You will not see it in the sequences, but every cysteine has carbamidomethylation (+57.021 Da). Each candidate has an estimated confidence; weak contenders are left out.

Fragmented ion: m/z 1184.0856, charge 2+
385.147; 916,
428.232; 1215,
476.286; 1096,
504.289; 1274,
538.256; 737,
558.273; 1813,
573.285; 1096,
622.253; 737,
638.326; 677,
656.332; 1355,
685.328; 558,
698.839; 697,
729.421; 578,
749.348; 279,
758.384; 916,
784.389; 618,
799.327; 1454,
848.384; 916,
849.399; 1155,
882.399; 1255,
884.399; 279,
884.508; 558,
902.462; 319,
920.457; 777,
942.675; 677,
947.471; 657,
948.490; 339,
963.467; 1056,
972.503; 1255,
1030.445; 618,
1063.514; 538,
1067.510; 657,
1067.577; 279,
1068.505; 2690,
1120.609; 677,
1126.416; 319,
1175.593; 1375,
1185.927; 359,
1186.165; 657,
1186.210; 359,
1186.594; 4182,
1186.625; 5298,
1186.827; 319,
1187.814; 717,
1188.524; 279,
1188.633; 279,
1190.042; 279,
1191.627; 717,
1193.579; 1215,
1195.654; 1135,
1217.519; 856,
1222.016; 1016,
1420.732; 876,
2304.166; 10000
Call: VGWVDGAYVLNPTLDEM(+15.99)KESK
Confidence: highly likely, 90%
Modified residues: oxidation on M17; Formula: C105H163N25O35S; Monoisotopic mass: 2366.1464 Da; Error: +4.3 ppm; Intensity explained: 16%; Bond coverage: 8 of 20; Protein match: Polyribonucleotide nucleotidyltransferase (pnp, B8GWZ0); Protein positions: 154-174; Stretches of unproven order: V1-V4, D5-A7, L10-N11, P12-L14, D15-E16, M17-E19, S20-K21
Identified fragments: y(5) (638.326), b(7) (685.328), y(6)-H2O (749.348), b(8) (848.384), y(7) (882.399), b(9) (947.471), y(17)^2 (963.467), b(19)^2 (1067.510), precursor-NH3^2 (1175.593), y(10) (1193.579), y(12) (1420.732)

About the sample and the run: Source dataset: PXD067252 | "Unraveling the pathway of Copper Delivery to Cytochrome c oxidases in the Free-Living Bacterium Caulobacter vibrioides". Organism of origin: Caulobacter vibrioides NA1000. Conditions of this sample: strain: NA1000; material: whole cells. The enzyme used for digestion was trypsin. Instrument = timsTOF Pro.